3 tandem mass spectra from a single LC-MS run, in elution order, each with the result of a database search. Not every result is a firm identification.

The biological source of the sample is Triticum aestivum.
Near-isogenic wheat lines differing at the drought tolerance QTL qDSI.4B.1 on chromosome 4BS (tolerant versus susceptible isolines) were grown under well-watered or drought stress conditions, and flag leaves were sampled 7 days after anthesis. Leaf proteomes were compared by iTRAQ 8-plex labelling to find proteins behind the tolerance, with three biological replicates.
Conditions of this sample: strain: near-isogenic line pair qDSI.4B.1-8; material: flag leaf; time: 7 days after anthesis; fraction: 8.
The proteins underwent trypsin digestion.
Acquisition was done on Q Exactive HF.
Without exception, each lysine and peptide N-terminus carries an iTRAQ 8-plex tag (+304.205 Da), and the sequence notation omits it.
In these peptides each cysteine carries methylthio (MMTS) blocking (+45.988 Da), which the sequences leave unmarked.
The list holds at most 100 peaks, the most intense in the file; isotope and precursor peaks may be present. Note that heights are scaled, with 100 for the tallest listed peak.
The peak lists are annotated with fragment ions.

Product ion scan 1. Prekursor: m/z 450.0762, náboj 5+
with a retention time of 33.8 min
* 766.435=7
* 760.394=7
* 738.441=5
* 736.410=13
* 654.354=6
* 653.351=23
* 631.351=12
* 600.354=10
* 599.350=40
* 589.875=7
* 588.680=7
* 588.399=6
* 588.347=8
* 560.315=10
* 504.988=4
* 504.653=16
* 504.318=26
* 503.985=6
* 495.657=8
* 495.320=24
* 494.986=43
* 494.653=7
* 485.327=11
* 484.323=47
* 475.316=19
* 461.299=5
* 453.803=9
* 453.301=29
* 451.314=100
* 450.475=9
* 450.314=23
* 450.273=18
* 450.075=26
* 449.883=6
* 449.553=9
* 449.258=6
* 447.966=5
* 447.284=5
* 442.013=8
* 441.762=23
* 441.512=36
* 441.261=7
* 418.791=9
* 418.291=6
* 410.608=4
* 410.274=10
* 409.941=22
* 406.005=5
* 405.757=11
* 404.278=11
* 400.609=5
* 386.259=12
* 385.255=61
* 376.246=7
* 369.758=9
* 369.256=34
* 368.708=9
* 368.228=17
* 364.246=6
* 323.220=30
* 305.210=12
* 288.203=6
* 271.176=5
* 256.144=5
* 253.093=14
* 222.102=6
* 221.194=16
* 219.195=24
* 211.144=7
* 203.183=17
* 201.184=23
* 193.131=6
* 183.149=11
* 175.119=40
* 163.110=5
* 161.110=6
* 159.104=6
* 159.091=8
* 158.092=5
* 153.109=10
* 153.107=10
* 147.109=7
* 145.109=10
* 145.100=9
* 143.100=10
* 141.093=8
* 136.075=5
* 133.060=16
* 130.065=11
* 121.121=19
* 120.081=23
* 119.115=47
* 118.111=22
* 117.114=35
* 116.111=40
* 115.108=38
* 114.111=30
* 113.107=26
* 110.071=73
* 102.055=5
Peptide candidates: no reliable match
Neutral mass: 2245.345 Da

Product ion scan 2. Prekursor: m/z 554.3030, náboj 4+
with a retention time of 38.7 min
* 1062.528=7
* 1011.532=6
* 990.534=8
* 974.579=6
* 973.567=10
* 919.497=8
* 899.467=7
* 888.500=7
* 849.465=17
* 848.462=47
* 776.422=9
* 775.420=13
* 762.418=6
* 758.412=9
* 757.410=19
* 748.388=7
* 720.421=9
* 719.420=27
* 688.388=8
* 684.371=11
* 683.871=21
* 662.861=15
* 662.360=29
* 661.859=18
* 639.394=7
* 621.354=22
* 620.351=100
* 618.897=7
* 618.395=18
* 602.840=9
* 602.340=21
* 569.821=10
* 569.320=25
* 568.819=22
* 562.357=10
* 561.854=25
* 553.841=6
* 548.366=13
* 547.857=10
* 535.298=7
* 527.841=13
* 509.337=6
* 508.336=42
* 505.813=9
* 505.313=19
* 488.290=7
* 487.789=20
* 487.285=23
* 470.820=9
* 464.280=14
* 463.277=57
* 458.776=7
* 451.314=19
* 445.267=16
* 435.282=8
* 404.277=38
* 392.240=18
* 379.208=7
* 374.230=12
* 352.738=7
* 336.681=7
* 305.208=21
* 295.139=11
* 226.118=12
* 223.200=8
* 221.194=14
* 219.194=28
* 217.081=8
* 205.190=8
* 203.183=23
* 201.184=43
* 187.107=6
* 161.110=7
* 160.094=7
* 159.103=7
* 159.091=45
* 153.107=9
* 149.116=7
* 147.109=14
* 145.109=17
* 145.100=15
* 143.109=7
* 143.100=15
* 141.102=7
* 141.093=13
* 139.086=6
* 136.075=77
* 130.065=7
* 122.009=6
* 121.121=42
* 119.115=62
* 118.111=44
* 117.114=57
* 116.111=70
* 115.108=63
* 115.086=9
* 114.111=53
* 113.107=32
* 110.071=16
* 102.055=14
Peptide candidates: unidentified
Neutral mass: 2213.183 Da

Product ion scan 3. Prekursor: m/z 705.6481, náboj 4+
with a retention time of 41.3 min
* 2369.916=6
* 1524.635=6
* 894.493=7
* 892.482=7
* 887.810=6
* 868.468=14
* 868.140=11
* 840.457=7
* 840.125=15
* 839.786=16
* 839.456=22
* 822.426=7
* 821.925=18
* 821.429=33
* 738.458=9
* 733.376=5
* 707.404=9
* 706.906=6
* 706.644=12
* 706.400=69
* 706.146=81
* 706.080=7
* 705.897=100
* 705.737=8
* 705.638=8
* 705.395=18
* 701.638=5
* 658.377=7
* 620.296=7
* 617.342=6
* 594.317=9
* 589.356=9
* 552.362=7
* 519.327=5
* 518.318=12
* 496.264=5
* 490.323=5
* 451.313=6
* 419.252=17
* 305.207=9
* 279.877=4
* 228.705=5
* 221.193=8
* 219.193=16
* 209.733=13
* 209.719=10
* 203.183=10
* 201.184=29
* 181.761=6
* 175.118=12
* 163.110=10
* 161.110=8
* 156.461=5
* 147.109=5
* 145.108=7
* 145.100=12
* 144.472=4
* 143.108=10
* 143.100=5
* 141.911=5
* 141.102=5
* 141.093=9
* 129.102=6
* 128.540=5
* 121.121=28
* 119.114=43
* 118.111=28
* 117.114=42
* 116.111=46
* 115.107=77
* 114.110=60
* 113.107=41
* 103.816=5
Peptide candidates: no confident match
Neutral mass: 2818.563 Da